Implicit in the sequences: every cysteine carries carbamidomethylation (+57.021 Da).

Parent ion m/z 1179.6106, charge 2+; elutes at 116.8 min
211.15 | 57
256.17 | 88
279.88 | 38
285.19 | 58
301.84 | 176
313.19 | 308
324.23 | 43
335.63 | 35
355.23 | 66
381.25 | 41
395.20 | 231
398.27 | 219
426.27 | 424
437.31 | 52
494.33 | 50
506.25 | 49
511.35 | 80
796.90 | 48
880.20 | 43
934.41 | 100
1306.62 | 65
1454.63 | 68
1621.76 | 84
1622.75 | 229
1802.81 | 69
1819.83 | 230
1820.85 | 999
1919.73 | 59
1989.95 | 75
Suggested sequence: AALLGIPTPAFSTALSW[Trp->Kynurenin]FDGYR, 35%
Observed mass: 2357.207 Da
Identified fragments:
- y3 +GYR, 395.20
- y7, 934.41
- y11, 1306.62
- y14 +PAF, 1621.76
- y16 +PT, 1819.83
- y18 +GI, 1989.95
- b3 +AAL, 256.17
- b5 +LG, 426.27
- y16-NH3, 1802.81
- a5, 398.27
- ALLG internal, 355.23
- LGIP internal, 381.25

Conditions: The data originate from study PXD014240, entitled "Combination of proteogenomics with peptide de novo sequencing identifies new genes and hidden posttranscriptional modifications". The sample was sourced from Sordaria macrospora. Experimental condition: strain: R19027 (wild type); genotype: wild type; genome: PRJNA391581; material: mycelium; time: 7 days; medium: BMM liquid medium; method: trypsin digestion, pH 8. The peptides come from proteins digested with trypsin.